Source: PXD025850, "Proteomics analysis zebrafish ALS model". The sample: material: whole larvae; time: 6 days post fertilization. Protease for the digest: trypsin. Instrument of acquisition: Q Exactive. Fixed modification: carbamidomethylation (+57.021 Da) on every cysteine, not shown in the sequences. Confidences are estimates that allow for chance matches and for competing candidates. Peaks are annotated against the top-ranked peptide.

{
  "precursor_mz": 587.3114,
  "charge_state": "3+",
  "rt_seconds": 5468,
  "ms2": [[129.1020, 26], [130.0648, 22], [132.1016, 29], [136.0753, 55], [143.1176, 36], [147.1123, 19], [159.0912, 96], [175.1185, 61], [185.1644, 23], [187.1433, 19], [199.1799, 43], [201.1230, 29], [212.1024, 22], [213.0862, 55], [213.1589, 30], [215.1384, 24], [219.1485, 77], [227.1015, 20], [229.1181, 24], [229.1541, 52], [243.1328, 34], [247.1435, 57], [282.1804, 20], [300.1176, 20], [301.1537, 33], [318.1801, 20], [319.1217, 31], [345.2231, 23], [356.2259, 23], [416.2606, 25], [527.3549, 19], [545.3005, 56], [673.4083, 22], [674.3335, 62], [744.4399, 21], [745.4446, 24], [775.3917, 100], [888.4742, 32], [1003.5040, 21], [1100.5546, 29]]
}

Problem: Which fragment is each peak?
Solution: y(1) +R (175.1185), y(3) +QL (416.2606), y(4) +E (545.3005), y(6) +TE (775.3917), y(7) +I (888.4742), y(8) +D (1003.5040), y(9) +P (1100.5546), b(2) +VF (247.1435), a(2) (219.1485), internal SPD (300.1176)

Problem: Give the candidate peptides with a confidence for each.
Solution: VFVGGLSPDITEEQLR
Confidence in the match: secure

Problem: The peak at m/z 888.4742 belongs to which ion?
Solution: m/z 888.4742 is identified as y(7), representing the last 7 residues (ITEEQLR), charge 1+.

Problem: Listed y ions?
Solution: y1, y3, y4, y6, y7, y8 and y9.

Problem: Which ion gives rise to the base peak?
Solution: Assignment for m/z 775.3917: y(6), i.e. the last 6 residues (TEEQLR), charge 1+.

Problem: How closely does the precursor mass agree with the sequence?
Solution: The expected m/z is 587.3123, making the error -1.6 ppm.